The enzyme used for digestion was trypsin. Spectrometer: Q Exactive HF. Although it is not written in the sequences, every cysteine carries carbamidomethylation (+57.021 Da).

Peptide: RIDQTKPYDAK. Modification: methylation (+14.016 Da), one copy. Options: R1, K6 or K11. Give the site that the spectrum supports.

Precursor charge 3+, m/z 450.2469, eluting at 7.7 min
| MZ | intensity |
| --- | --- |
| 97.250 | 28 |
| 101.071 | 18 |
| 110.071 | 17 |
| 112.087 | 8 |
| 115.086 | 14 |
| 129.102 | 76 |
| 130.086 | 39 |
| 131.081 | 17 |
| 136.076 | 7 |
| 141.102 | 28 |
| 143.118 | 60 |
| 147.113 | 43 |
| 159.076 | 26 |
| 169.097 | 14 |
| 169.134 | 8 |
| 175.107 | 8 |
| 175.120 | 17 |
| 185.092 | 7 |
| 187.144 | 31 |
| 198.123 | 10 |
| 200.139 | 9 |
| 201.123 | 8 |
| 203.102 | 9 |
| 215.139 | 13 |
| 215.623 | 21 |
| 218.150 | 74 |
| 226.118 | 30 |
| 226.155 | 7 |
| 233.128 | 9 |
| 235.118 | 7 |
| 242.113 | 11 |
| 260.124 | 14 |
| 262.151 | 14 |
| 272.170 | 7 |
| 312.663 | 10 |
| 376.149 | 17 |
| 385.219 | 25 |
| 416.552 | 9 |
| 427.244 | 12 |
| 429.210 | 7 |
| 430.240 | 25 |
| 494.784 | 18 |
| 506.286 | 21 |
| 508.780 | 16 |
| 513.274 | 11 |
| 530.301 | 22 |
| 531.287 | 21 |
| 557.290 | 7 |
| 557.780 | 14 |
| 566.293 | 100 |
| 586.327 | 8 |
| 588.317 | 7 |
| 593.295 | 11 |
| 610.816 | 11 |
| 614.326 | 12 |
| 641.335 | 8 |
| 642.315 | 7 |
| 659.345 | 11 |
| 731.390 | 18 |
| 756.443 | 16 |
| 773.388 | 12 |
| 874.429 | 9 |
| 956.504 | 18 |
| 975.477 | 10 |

The site is K6, that is, RIDQTK[Methyl]PYDAK. K6 accounts for b3 at 385.219, b4 at 513.274 and b5 at 614.326, which R1 cannot do. Judged by y1 at 147.113, y2 at 218.150 and b9²⁺ at 566.293, the fit is to K6 and not to K11.

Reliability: 0.90
Identified fragments:
147.113,y1
218.150,y2
593.295,y5
385.219,b3
513.274,b4
614.326,b5
756.443,b6
427.244,b7²⁺
508.780,b8²⁺
566.293,b9²⁺
129.102,y1-H2O
130.086,y1-NH3
200.139,y2-H2O
201.123,y2-NH3
557.290,b9-H2O²⁺
557.780,b9-NH3²⁺
586.327,a5
376.149,int PYD
101.071,imm Q
112.087,imm R-NH3
136.076,imm Y